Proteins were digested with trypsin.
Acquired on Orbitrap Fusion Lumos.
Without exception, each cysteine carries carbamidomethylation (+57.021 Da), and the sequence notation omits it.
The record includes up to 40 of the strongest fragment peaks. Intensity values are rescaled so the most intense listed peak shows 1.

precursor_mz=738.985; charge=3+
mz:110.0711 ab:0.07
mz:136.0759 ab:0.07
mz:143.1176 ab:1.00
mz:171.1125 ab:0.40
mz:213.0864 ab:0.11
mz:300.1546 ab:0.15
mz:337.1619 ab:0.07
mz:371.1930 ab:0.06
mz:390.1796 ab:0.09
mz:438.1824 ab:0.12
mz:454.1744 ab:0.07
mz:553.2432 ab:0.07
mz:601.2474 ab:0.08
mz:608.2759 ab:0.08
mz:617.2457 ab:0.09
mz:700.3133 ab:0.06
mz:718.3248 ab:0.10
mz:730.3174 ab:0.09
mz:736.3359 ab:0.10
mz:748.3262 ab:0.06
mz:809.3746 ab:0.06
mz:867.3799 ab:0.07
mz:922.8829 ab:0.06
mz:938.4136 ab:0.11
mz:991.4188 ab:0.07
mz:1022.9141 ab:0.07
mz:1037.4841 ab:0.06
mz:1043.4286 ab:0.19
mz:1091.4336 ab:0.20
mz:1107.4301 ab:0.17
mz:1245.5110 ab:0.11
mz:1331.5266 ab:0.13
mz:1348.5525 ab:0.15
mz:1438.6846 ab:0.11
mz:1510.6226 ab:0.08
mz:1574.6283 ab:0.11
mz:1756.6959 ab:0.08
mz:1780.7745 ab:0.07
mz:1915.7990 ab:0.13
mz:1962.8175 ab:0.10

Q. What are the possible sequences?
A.
- AVEAAQAHQMAPDM[Oxidation]FYCMK (probable)
- AVEAAQAHQM[Oxidation]APDMFYCMK (unlikely)
Positional isomers that this scan does not fully resolve.

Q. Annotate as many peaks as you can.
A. 110.07 [immonium H] | 136.08 [immonium Y] | 143.12 [a2] | 171.11 [b2] | 213.09 [int. PD] | 300.15 [b3] | 337.16 [int. QAH] | 371.19 [b4] | 438.18 [y3] | 601.25 [y4] | 922.88 [y15(2+)] | 1022.91 [y17(2+)] | 1037.48 [b10] | 1043.43 [y8-CH4SO] | 1107.43 [y8] | 1245.51 [y10-CH4SO] | 1510.62 [y12-CH4SO] | 1574.63 [y12] | 1756.70 [y14-NH3] | 1915.80 [y16]

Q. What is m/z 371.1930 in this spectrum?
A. The peak at m/z 371.1930 is the ion b4, which here means the first 4 residues (AVEA), charge 1+.